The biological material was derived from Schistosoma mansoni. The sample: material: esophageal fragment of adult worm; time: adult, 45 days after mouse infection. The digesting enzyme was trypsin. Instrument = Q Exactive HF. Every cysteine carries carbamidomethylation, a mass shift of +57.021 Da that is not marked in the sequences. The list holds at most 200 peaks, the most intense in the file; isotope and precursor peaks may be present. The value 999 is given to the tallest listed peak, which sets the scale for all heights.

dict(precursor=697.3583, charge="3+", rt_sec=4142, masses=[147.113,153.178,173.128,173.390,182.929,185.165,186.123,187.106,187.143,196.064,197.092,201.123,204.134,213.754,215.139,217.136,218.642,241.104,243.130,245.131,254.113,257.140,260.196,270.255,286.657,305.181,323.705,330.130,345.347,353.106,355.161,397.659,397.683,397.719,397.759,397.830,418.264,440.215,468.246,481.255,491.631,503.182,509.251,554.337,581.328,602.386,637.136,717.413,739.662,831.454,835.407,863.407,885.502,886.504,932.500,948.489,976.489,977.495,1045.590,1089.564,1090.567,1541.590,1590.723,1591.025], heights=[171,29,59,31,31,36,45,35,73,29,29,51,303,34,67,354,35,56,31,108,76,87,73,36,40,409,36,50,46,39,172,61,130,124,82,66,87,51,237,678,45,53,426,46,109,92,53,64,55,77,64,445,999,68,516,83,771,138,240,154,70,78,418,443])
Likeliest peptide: MLVDDVGDVTITNDGATILK
Certainty: 90%
Precursor mass error: -3.9 ppm | Explained intensity: 18% | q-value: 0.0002 | Order not shown by the fragments: M1-L2, V3-T10, G15-T17
Identified fragments: y9 932.500, a2 217.136, y10 1045.590, y1 147.113, b2 245.131, y6 602.386, y8 831.454, y2 260.196, y3 2+ 187.143, y7 717.413